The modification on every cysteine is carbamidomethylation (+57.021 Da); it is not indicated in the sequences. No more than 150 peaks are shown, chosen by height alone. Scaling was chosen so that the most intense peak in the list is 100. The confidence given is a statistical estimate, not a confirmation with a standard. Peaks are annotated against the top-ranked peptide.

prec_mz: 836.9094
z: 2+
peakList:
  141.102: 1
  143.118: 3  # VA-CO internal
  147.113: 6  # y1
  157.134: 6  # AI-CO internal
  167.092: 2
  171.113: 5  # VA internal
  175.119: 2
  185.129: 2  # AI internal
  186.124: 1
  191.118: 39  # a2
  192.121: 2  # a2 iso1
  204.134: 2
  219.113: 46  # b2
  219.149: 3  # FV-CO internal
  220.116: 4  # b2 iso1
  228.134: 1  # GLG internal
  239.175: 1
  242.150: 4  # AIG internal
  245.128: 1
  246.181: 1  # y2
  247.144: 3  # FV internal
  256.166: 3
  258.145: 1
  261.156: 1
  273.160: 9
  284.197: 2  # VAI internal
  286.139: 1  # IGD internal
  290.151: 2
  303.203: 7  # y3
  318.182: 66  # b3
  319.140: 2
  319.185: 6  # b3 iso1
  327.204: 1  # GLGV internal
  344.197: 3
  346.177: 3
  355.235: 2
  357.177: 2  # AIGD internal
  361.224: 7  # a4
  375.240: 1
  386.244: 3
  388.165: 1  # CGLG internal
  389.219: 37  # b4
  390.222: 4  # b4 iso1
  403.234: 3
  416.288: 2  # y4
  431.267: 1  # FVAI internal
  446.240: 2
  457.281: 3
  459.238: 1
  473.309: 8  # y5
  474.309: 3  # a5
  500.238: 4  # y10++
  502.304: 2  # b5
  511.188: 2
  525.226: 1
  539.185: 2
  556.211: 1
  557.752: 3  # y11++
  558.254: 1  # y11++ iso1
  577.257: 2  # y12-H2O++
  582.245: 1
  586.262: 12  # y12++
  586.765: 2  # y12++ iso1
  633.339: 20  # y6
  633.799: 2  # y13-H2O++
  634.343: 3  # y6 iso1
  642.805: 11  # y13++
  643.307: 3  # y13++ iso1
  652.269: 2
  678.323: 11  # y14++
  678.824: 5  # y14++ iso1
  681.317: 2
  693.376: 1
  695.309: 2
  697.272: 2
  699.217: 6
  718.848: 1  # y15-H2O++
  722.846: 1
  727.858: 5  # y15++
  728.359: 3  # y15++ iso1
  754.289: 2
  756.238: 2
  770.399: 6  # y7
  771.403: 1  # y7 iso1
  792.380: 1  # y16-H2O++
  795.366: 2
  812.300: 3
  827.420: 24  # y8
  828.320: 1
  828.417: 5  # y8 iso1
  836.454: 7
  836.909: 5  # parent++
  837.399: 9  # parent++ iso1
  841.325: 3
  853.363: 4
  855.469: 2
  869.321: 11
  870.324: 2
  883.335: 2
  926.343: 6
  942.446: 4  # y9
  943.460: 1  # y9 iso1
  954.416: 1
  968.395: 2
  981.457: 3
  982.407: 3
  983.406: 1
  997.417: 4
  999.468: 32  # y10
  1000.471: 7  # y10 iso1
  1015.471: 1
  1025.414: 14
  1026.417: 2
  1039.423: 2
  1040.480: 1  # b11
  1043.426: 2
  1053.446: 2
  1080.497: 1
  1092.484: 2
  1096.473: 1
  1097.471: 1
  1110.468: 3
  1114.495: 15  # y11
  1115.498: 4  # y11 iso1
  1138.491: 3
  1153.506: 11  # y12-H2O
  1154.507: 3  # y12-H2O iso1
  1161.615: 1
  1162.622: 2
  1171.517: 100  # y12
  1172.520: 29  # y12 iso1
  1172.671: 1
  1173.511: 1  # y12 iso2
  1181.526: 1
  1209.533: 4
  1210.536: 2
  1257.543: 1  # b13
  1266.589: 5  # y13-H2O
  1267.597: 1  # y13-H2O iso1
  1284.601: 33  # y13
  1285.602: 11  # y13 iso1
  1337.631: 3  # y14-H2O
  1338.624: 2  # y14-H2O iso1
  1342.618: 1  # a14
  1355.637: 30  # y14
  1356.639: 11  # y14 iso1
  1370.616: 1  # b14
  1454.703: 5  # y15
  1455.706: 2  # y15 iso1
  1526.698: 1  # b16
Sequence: AFVAIGDGN(+0.98)GHCGLGVK, 99%
Modifications: deamidation on N9
Bonds covered: 15 of 16
Order not shown by the fragments: A1-F2

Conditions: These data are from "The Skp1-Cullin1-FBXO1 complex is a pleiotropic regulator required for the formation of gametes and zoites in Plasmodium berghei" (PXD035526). The sample was obtained from Plasmodium berghei anka. Recorded for this sample: strain: ANKA; extract: anti-HA co-immunoprecipitation.